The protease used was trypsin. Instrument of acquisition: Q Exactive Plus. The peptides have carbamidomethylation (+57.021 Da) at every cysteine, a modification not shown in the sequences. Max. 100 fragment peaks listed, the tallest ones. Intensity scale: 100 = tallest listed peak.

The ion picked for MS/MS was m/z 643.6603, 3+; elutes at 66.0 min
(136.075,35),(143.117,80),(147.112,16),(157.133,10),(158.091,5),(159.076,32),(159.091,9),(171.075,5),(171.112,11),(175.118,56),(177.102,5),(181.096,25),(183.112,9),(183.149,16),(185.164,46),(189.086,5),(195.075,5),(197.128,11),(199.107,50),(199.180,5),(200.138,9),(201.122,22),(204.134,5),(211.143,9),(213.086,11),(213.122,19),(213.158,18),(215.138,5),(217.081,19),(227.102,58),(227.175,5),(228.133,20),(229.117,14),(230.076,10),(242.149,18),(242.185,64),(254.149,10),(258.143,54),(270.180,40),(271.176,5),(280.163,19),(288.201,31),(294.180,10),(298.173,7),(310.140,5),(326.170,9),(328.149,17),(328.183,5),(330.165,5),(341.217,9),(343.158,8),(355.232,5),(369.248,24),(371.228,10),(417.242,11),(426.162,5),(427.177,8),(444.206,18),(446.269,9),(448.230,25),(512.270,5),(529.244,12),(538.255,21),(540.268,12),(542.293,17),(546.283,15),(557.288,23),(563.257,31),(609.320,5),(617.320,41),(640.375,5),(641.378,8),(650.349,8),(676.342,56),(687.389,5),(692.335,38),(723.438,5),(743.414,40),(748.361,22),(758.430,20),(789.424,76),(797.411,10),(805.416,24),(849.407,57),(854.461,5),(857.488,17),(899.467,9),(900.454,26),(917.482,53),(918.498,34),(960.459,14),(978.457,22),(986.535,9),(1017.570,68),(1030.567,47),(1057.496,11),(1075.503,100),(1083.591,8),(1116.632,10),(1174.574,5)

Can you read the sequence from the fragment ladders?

In neutral form, the 3+ precursor at m/z 643.6603 has a mass of 1927.959 Da.

y fragments, read from the C-terminus, starting with one water and one proton (19.018):
y1 175.118: +156.100 = R
y2 288.201: +113.083 = L/I
y3 417.242: +129.041 = E
y4 546.283: +129.041 = E
y5 617.320: +71.037 = A
y6 748.361: +131.041 = M
y7 849.407: +101.046 = T
y8 978.457: +129.050 = E
y9 1075.503: +97.046 = P
y10 1174.574: +99.071 = V
The whole peptide (MH+) lies 754.39 above the last y ion, matching unidentified residues

b ions: N-terminus first, starting mass one proton (1.007):
b2 217.081: +216.074 = a gap that may be D + T, or E + S (this step gives no order)
b3 330.165: +113.084 = L/I
b4 444.206: +114.041 = N
b5 557.288: +113.082 = L/I
b ion 854.461: +297.173 = unidentified residues

Given the precursor mass, the b ion at 557.288 and the y ion at 1174.574 break bonds that are 198.11 apart: a gap that may be P + T (this step gives no order)

Together the steps give [216.074 Da]LNL[198.11 Da]VPETMAEELR, with each open stretch written as its mass. L stands for leucine or isoleucine, which have the same mass.

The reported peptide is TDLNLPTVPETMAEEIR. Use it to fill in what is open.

216.074 = TD (calculated 216.075)
198.11 = PT (calculated 198.100)
The whole peptide comes to 1927.956 Da, against 1927.959 measured.

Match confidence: secure
Ions assigned:
mz,ion
158.091,y1-NH3
175.118,y1
189.086,a2
217.081,b2
271.176,y2-NH3
280.163,internal-PTV-H2O
288.201,y2
298.173,internal-PTV
310.140,internal-PET-H2O
326.170,internal-VPE
328.149,internal-PET
330.165,b3
341.217,internal-LNL
343.158,internal-DLN
417.242,y3
427.177,b4-NH3
444.206,b4
529.244,y9-H2O^2
538.255,y9^2
540.268,b5-NH3
546.283,y4
557.288,b5
617.320,y5
748.361,y6
849.407,y7
854.461,b8
978.457,y8
1057.496,y9-H2O
1075.503,y9
1174.574,y10